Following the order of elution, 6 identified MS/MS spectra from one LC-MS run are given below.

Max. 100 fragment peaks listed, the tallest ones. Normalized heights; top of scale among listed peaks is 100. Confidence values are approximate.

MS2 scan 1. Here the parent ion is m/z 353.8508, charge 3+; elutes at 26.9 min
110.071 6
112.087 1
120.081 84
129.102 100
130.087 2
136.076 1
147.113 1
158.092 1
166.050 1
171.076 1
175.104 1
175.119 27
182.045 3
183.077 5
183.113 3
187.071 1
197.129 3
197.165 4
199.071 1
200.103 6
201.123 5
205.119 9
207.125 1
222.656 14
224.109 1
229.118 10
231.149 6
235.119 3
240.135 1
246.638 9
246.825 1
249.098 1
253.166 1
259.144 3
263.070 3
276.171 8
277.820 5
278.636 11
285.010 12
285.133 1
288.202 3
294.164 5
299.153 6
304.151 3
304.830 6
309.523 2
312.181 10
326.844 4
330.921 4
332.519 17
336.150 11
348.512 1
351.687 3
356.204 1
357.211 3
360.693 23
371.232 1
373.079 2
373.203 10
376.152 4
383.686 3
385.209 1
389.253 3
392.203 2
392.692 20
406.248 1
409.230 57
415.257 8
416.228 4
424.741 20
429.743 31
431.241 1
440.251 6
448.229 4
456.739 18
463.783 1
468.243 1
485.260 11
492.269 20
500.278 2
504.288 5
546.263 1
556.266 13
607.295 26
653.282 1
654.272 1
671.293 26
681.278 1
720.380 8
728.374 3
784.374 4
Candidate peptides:
  FKIDM(+15.99)PHR [99%]
Molecular formula: C47H74N14O12S; Backbone bonds with an ion: 7 of 7
Labelled peaks: 110.071 -> imm. H, 112.087 -> imm. R-17, 120.081 -> imm. F, 158.092 -> y_1-17, 175.119 -> y_1, 201.123 -> int ID-28, 205.119 -> y_3^2, 207.125 -> int PH-28, 229.118 -> int ID, 235.119 -> int PH, 246.638 -> y_4-64^2, 259.144 -> b_2-17, 263.070 -> int DM(+15.99), 276.171 -> b_2, 278.636 -> y_4^2, 304.151 -> y_5-64^2, 304.830 -> y_7^3, 312.181 -> y_2, 332.519 -> precursor-64^3, 336.150 -> y_5^2, 357.211 -> int KID, 360.693 -> y_6-64^2, 376.152 -> int IDM(+15.99), 383.686 -> y_6-18^2, 389.253 -> b_3, 392.203 -> y_3-17, 392.692 -> y_6^2, 409.230 -> y_3, 424.741 -> y_7-64^2, 448.229 -> y_7-17^2, 456.739 -> y_7^2, 492.269 -> y_4-64, 556.266 -> y_4, 607.295 -> y_5-64, 653.282 -> y_5-18, 654.272 -> y_5-17, 671.293 -> y_5, 720.380 -> y_6-64, 784.374 -> y_6

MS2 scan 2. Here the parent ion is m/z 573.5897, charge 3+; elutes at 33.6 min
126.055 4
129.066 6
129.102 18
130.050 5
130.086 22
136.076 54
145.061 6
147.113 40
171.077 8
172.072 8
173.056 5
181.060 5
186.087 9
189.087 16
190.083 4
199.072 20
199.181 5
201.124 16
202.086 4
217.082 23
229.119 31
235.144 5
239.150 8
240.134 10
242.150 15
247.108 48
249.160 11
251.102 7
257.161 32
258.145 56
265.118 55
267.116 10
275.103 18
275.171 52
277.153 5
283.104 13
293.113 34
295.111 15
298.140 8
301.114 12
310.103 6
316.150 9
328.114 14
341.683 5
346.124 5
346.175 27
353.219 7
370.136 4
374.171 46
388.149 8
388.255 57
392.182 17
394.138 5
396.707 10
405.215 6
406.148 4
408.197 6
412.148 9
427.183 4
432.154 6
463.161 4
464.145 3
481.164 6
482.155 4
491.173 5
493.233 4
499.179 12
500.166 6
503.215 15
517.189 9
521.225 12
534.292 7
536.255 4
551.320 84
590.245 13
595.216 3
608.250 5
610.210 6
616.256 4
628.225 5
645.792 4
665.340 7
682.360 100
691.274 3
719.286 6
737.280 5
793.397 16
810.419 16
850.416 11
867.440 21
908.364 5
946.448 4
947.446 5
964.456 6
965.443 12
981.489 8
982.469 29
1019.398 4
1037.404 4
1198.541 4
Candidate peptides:
  EYVESEN(+0.98)GQMYIQK [99%]
Molecular formula: C74H111N17O28S; Backbone bonds with an ion: 11 of 13
Labelled peaks: 129.102 -> y_1-18, 130.086 -> y_1-17, 136.076 -> imm. Y, 145.061 -> int N(+0.98)G-28, 147.113 -> y_1, 173.056 -> int N(+0.98)G, 186.087 -> int GQ, 189.087 -> int ES-28, 199.072 -> int ES-18, 201.124 -> int VE-28, 217.082 -> int ES, 229.119 -> int VE, 242.150 -> int IQ, 249.160 -> int YI-28, 257.161 -> y_2-18, 258.145 -> y_2-17, 265.118 -> a_2, 267.116 -> int MY-28, 275.103 -> b_2-18, 275.171 -> y_2, 277.153 -> int YI, 293.113 -> b_2, 295.111 -> int MY, 298.140 -> int VES-18, 301.114 -> int N(+0.98)GQ, 316.150 -> int VES, 328.114 -> int ESE-18, 341.683 -> y_5^2, 346.124 -> int ESE, 374.171 -> b_3-18, 388.255 -> y_3, 392.182 -> b_3, 405.215 -> int YIQ, 408.197 -> int MYI, 432.154 -> int N(+0.98)GQM, 493.233 -> a_4, 503.215 -> b_4-18, 521.225 -> b_4, 534.292 -> y_4-17, 536.255 -> int QMYI, 551.320 -> y_4, 590.245 -> b_5-18, 682.360 -> y_5, 719.286 -> b_6-18, 793.397 -> y_6-17, 810.419 -> y_6, 850.416 -> y_7-17, 867.440 -> y_7, 965.443 -> y_8-17, 982.469 -> y_8, 1019.398 -> b_9-18, 1037.404 -> b_9, 1198.541 -> y_10

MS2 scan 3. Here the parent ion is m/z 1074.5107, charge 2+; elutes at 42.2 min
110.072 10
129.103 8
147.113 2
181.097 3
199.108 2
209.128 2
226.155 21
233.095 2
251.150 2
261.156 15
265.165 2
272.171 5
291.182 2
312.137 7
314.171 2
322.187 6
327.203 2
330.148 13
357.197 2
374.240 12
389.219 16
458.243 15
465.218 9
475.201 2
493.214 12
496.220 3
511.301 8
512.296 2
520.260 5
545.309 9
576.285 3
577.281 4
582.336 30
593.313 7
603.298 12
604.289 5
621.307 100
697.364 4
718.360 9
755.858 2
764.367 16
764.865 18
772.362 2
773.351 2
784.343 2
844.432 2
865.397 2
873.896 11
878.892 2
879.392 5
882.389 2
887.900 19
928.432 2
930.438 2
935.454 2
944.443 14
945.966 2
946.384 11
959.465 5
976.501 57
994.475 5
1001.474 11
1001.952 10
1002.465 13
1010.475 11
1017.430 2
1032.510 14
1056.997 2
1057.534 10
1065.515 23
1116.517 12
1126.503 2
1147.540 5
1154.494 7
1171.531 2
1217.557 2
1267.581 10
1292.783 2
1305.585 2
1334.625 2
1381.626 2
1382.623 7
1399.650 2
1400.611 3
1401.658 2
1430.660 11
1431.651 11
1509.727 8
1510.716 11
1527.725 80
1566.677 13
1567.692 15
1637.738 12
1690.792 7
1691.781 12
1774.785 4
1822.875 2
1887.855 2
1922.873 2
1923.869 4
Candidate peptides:
  KPTMYPPWDSTFDAHINK [99%]
Molecular formula: C99H142N24O28S; Backbone bonds with an ion: 15 of 17
Labelled peaks: 110.072 -> imm. H, 129.103 -> y_1-18, 147.113 -> y_1, 181.097 -> int PT-18, 199.108 -> int PT, 209.128 -> b_2-17, 226.155 -> b_2, 233.095 -> int TM, 251.150 -> int HI, 261.156 -> y_2, 312.137 -> int PTM-18, 322.187 -> int AHI, 327.203 -> b_3, 330.148 -> int PTM, 374.240 -> y_3, 458.243 -> b_4, 493.214 -> int PTMY, 496.220 -> int PPWD, 511.301 -> y_4, 582.336 -> y_5, 593.313 -> a_5, 603.298 -> b_5-18, 621.307 -> b_5, 697.364 -> y_6, 718.360 -> b_6, 755.858 -> y_13-17^2, 764.367 -> y_13^2, 764.865 -> y_13^2 M+1, 844.432 -> y_7, 878.892 -> b_15-18^2, 879.392 -> b_15-17^2, 887.900 -> b_15^2, 944.443 -> b_16^2, 1001.952 -> y_17-17^2, 1010.475 -> y_17^2, 1032.510 -> y_9, 1065.515 -> precursor-18^2, 1116.517 -> b_9, 1147.540 -> y_10, 1430.660 -> y_12, 1509.727 -> y_13-18, 1527.725 -> y_13, 1637.738 -> b_14, 1690.792 -> y_14, 1774.785 -> b_15, 1922.873 -> y_16

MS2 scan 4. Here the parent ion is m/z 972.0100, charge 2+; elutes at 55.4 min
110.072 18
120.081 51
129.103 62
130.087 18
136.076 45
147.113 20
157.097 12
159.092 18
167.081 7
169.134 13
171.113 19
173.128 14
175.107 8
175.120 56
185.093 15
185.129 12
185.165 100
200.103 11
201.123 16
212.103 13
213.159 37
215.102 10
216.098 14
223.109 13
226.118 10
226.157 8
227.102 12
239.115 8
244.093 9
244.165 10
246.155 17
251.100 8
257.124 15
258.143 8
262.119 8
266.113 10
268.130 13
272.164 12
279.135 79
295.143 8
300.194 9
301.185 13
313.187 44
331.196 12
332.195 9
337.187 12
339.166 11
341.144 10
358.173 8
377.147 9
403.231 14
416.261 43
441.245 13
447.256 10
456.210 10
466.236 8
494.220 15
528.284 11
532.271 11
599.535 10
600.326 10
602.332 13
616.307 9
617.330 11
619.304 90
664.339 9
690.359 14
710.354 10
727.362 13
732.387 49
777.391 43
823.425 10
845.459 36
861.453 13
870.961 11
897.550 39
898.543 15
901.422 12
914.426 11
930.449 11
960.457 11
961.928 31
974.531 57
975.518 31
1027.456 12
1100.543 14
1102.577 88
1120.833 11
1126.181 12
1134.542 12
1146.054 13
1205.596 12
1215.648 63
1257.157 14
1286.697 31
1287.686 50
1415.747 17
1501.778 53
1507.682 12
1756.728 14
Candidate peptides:
  LAQQSQALQELISELDR isolated at M+1 [90%]
Molecular formula: C82H140N24O30; Backbone bonds with an ion: 14 of 16
Labelled peaks: 175.120 -> y_1, 185.129 -> b_2, 313.187 -> b_3, 403.231 -> y_3, 441.245 -> b_4, 528.284 -> b_5, 532.271 -> y_4, 619.304 -> y_5, 710.354 -> b_7-17, 727.362 -> b_7, 732.387 -> y_6, 823.425 -> b_8-17, 845.459 -> y_7, 974.531 -> y_8, 1102.577 -> y_9, 1215.648 -> y_10, 1286.697 -> y_11, 1501.778 -> y_13

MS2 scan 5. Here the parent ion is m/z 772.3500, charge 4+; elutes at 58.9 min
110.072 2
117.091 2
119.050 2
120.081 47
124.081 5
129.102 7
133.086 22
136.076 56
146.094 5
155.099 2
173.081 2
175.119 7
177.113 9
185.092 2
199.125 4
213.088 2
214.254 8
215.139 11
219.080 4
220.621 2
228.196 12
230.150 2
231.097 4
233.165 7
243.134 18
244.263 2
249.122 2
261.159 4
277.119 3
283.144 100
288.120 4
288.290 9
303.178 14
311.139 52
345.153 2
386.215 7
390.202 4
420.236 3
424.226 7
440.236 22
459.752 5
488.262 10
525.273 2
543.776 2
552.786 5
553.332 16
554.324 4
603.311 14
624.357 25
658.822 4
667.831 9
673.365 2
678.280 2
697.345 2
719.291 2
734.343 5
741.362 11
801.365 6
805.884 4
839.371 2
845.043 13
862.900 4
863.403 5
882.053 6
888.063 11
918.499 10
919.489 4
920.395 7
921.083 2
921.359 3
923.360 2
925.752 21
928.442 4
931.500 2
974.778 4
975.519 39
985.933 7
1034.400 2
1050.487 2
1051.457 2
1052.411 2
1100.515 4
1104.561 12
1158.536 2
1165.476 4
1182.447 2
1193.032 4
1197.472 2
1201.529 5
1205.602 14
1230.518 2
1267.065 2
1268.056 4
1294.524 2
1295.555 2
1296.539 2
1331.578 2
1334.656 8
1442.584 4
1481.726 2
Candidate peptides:
  YFLEMSDTKDMNEFETEGFFALHQR isolated at M+1 [90%]
Molecular formula: C138H197N33O44S2; Backbone bonds with an ion: 21 of 24
Labelled peaks: 110.072 -> imm. H, 120.081 -> imm. F, 136.076 -> imm. Y, 175.119 -> y_1, 213.088 -> int ET-18, 215.139 -> int LE-28, 219.080 -> int MS, 220.621 -> y_3^2, 230.150 -> int TK, 231.097 -> int ET, 233.165 -> int FL-28, 243.134 -> int LE, 249.122 -> int EF-28, 261.159 -> int FL, 277.119 -> int EF, 283.144 -> a_2, 288.120 -> int TEG, 303.178 -> y_2, 311.139 -> b_2, 386.215 -> y_6^2, 390.202 -> int FLE, 424.226 -> b_3, 440.236 -> y_3, 459.752 -> y_7^2, 488.262 -> y_8^2, 543.776 -> y_9-18^2, 552.786 -> y_9^2, 603.311 -> y_10^2, 624.357 -> y_5, 658.822 -> y_11-18^2, 667.831 -> y_11^2, 741.362 -> y_12^2, 801.365 -> y_20^3, 805.884 -> y_13^2, 845.043 -> y_21^3, 862.900 -> y_14^2, 863.403 -> y_14^2 M+1, 888.063 -> y_22^3, 918.499 -> y_7, 925.752 -> y_23^3, 928.442 -> y_15^2, 974.778 -> y_24^3, 975.519 -> y_8, 985.933 -> y_16^2, 1100.515 -> y_18^2, 1104.561 -> y_9, 1193.032 -> y_20-17^2, 1201.529 -> y_20^2, 1205.602 -> y_10, 1230.518 -> b_10, 1267.065 -> y_21^2, 1331.578 -> y_22^2, 1334.656 -> y_11, 1481.726 -> y_12

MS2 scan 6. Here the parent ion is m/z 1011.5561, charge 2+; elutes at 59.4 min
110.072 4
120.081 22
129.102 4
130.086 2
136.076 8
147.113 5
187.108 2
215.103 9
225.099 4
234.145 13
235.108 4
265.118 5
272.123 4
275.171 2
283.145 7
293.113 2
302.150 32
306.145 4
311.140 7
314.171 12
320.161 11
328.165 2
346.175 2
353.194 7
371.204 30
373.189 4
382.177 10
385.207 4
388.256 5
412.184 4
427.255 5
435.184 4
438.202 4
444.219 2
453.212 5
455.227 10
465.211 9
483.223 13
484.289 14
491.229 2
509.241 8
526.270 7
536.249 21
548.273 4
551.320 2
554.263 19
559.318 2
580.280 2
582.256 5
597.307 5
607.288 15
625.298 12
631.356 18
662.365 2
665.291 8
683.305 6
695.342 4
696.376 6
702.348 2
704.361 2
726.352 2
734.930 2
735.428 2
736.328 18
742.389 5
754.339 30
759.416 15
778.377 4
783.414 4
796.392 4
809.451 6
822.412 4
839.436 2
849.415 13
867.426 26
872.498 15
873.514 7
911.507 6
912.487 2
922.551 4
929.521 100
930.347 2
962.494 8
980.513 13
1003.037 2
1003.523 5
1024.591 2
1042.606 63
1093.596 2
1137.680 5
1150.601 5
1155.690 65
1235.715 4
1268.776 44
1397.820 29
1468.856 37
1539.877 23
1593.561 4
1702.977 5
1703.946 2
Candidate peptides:
  ATFYAAEIILGLQFLHSK [99%]
Molecular formula: C97H148N22O25; Backbone bonds with an ion: 15 of 17
Labelled peaks: 110.072 -> imm. H, 120.081 -> imm. F, 129.102 -> y_1-18, 130.086 -> y_1-17, 136.076 -> imm. Y, 147.113 -> y_1, 225.099 -> int HS, 234.145 -> y_2, 235.108 -> int YA, 272.123 -> int AAE, 283.145 -> int FY-28, 302.150 -> b_3-18, 306.145 -> int YAA, 311.140 -> int FY, 314.171 -> int AEI, 320.161 -> b_3, 353.194 -> y_3-18, 371.204 -> y_3, 382.177 -> int FYA, 385.207 -> int AAEI, 412.184 -> int TFY, 427.255 -> int AEII, 453.212 -> int FYAA, 455.227 -> a_4, 465.211 -> b_4-18, 483.223 -> b_4, 484.289 -> y_4, 526.270 -> a_5, 536.249 -> b_5-18, 554.263 -> b_5, 597.307 -> a_6, 607.288 -> b_6-18, 625.298 -> b_6, 631.356 -> y_5, 726.352 -> a_7, 734.930 -> y_13^2, 735.428 -> y_13^2 M+1, 736.328 -> b_7-18, 742.389 -> y_6-17, 754.339 -> b_7, 759.416 -> y_6, 839.436 -> a_8, 849.415 -> b_8-18, 867.426 -> b_8, 872.498 -> y_7, 911.507 -> y_8-18, 912.487 -> y_8-17, 929.521 -> y_8, 962.494 -> b_9-18, 980.513 -> b_9, 1003.037 -> precursor-17^2, 1024.591 -> y_9-18, 1042.606 -> y_9, 1093.596 -> b_10, 1137.680 -> y_10-18, 1155.690 -> y_10, 1268.776 -> y_11, 1397.820 -> y_12, 1468.856 -> y_13, 1539.877 -> y_14

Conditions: organism=Homo sapiens. The digestion used trypsin. Fragmentation was done with HCD.